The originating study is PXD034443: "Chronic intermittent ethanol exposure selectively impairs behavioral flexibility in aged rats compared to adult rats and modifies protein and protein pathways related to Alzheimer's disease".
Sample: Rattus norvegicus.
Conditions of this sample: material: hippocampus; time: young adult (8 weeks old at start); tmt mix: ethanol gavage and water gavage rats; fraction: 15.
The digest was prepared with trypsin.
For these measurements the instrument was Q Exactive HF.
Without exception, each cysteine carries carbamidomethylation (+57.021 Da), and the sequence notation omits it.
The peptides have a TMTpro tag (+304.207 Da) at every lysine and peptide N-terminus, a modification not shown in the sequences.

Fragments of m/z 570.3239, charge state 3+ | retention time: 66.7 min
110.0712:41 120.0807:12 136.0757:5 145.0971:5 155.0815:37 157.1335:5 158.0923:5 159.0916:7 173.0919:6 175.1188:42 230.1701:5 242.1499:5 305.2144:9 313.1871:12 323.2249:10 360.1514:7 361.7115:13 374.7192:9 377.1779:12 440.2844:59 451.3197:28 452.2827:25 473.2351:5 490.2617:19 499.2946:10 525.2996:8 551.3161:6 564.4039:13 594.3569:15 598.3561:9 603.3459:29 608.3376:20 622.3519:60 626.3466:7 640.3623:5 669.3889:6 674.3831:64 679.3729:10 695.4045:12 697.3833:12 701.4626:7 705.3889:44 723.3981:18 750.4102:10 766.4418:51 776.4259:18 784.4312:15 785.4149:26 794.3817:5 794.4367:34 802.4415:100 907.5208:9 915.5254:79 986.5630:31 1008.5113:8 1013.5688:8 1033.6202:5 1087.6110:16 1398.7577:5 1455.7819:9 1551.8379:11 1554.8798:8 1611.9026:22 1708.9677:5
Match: PGYTAIQALLSDR - 0.99
Formula: C70[13C]7H126N18[15N]2O23; Calculated monoisotopic mass: 1707.9480 Da; Mass error: +1.1 ppm; Cleavages seen: 9 of 12; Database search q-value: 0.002; Source protein: NADPH:adrenodoxin oxidoreductase, mitochondrial (Fdxr, P56522); Residues: 439-451; Species: Rattus norvegicus; Precursor neutral mass: 1707.950 Da; Order not shown by the fragments: P1-Y3, S11-D12
Explained peaks: 136.0757 is Imm-Y, 145.0971 is internal TA-28, 155.0815 is internal TA-18, 158.0923 is y(1)-17, 173.0919 is internal TA, 175.1188 is y(1), 242.1499 is internal IQ, 305.2144 is cleaved tag, 313.1871 is internal AIQ, 360.1514 is y(3)-17, 377.1779 is y(3), 473.2351 is y(4)-17, 490.2617 is y(4), 594.3569 is a(3), 603.3459 is y(5), 622.3519 is b(3), 674.3831 is y(6), 695.4045 is a(4), 705.3889 is b(4)-18, 723.3981 is b(4), 766.4418 is a(5), 776.4259 is b(5)-18, 784.4312 is y(7)-18, 785.4149 is y(7)-17, 794.4367 is b(5), 802.4415 is y(7), 907.5208 is b(6), 915.5254 is y(8), 986.5630 is y(9), 1087.6110 is y(10)